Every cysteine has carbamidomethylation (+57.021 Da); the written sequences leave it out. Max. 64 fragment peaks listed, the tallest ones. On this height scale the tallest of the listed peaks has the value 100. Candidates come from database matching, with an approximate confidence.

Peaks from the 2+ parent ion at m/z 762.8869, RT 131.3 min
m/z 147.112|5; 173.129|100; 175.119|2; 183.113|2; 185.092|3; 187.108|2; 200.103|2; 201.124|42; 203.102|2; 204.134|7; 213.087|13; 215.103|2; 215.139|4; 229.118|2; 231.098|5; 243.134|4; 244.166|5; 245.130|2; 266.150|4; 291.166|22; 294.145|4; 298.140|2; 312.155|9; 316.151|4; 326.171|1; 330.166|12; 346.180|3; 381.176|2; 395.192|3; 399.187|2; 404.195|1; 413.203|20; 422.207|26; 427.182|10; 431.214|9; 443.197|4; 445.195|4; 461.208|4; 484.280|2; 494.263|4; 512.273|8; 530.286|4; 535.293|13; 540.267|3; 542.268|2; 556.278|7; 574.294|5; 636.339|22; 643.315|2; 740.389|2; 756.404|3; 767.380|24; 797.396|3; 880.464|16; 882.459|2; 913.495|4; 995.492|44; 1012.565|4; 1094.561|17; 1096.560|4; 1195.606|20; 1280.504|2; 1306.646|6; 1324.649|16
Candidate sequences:
1) SIETVDLMTLMSGK (confident)
PTMs: none | Chemical formula: C64H113N15O23S2
Labelled peaks:
* 147.11 = y1
* 173.13 = a2
* 183.11 = b2-18
* 187.11 = y2-17
* 201.12 = b2
* 203.10 = internal ET-28
* 204.13 = y2
* 213.09 = internal ET-18
* 215.10 = internal VD
* 215.14 = internal TL
* 229.12 = internal DL
* 231.10 = internal ET
* 243.13 = internal IE
* 245.13 = internal LM
* 291.17 = y3
* 298.14 = internal TVD-18
* 312.16 = b3-18
* 316.15 = internal TVD
* 330.17 = b3
* 346.18 = internal LMT
* 404.20 = y4-18
* 413.20 = b4-18
* 422.21 = y4
* 431.21 = b4
* 445.20 = internal ETVD
* 461.21 = internal DLMT
* 512.27 = b5-18
* 530.29 = b5
* 535.29 = y5
* 636.34 = y6
* 740.39 = b7-18
* 767.38 = y7
* 880.46 = y8
* 995.49 = y9
* 1094.56 = y10
* 1195.61 = y11
* 1306.65 = y12-18
* 1324.65 = y12

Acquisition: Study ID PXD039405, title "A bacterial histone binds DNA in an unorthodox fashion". Peptides were generated by digestion with trypsin. The spectra were recorded with HCD fragmentation.